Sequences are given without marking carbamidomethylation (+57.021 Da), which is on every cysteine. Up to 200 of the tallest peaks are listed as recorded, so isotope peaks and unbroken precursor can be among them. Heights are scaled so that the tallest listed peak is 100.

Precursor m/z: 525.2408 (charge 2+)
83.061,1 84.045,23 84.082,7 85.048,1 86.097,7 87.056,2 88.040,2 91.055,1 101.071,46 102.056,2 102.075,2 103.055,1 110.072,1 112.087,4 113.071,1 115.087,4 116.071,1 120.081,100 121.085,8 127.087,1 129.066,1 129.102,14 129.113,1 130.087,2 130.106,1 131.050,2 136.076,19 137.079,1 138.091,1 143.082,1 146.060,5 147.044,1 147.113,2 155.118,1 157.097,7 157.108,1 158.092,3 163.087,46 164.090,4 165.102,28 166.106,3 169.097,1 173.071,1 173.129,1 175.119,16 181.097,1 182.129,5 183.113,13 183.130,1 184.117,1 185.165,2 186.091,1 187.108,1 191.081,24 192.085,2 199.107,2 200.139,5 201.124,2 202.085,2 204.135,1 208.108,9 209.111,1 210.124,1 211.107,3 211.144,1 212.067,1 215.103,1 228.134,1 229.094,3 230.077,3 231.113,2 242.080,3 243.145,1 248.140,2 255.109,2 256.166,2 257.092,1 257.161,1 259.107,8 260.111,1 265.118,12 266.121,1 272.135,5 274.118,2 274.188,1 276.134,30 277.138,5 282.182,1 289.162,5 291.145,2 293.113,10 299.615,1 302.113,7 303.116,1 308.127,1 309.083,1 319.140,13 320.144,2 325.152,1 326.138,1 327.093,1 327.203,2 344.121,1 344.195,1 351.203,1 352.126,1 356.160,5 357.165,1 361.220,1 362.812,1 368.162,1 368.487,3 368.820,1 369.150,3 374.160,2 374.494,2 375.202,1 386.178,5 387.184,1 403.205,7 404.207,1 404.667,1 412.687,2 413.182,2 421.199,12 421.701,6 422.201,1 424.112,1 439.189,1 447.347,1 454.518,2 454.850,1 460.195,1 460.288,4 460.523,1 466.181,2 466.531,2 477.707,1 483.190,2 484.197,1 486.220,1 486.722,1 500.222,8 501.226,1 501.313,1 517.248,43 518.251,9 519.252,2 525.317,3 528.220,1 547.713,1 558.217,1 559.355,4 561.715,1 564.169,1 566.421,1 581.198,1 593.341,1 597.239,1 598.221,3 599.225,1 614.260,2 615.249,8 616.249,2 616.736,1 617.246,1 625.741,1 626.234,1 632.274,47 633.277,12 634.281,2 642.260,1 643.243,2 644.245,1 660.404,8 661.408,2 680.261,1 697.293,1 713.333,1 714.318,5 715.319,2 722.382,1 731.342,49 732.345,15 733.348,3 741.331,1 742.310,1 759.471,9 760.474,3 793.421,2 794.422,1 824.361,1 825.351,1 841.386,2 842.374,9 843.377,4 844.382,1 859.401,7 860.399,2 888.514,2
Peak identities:
84.05,Imm-Q-NH3
85.05,Imm-Q-NH3 isotope
87.06,Imm-N
88.04,Imm-D
101.07,Imm-Q
102.08,Imm-Q isotope
112.09,Imm-R-NH3
120.08,Imm-F
121.09,Imm-F isotope
129.11,Imm-R
157.11,y1-H2O
158.09,y1-NH3
163.09,a1
164.09,a1 isotope
175.12,y1
187.11,internal-VD-CO
191.08,b1
192.09,b1 isotope
200.14,internal-QV-CO
215.10,internal-VD
228.13,internal-QV
229.09,internal-NN
230.08,internal-DN
272.14,y2-NH3
289.16,y2
291.15,a2
302.11,b2-NH3
303.12,b2-NH3 isotope
308.13,y5-NH3++
319.14,b2
320.14,b2 isotope
344.12,internal-DNN
386.18,y3-NH3
387.18,y3-NH3 isotope
403.21,y3
404.21,y3 isotope
421.20,y7-H2O++
421.70,y7-H2O++ isotope
422.20,y7-H2O++ 2nd isotope
500.22,y4-NH3
501.23,y4-NH3 isotope
517.25,y4
518.25,y4 isotope
519.25,y4 2nd isotope
614.26,y5-H2O
615.25,y5-NH3
616.25,y5-NH3 isotope
632.27,y5
633.28,y5 isotope
634.28,y5 2nd isotope
713.33,y6-H2O
714.32,y6-NH3
715.32,y6-NH3 isotope
731.34,y6
732.35,y6 isotope
733.35,y6 2nd isotope
841.39,y7-H2O
842.37,y7-NH3
843.38,y7-NH3 isotope
844.38,y7-NH3 2nd isotope
859.40,y7
860.40,y7 isotope
Top hit: [+43.0058]-FQVDNNNR (prob. 0.99)
Modifications: carbamylation on the N-terminus | Chemical formula: C42H64N16O16 | Calculated monoisotopic mass: 1048.4686 Da | Precursor error: -1.5 ppm | Matched intensity: 63% | Protein: Alpha-2-macroglobulin (A2M, P01023) | Taxon: Homo sapiens | Order taken from the database: none

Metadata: The biological material was derived from Homo sapiens. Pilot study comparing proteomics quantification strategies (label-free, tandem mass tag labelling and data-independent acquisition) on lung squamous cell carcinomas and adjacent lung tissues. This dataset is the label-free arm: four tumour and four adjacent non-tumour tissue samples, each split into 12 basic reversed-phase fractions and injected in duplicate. Sample conditions: material: lung tissue; clinical group: adjacent non-tumor lung; method: label-free LC-MS/MS, Q Exactive, basic reversed-phase fractionation; fraction: bRPLC fraction 11. Digestion enzyme: trypsin. Ions fragmented via HCD.